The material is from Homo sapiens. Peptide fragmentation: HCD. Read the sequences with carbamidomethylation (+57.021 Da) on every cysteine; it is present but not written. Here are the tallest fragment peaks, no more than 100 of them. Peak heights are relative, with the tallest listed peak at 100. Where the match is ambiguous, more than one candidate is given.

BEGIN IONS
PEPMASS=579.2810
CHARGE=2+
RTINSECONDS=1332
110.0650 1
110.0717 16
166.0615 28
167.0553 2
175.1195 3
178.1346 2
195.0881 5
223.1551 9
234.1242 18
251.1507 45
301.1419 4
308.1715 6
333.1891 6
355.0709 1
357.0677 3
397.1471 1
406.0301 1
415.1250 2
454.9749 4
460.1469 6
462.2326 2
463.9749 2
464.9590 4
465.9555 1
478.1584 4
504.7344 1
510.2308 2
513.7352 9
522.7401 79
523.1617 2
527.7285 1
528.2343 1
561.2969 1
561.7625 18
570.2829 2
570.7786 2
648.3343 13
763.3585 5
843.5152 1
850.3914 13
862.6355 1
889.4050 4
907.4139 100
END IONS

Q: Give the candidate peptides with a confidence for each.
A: IHGSDSVESAR
Reliability: confident

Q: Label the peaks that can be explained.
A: 175.1195 [y1] | 333.1891 [y3] | 462.2326 [y4] | 561.2969 [y5] | 648.3343 [y6] | 763.3585 [y7] | 850.3914 [y8] | 907.4139 [y9] | 522.7401 [y10^2] | 251.1507 [b2] | 308.1715 [b3] | 510.2308 [b5] | 889.4050 [y9-18] | 513.7352 [y10-18^2] | 223.1551 [a2] | 195.0881 [int. HG] | 397.1471 [int. HGSD] | 110.0717 [imm(H)]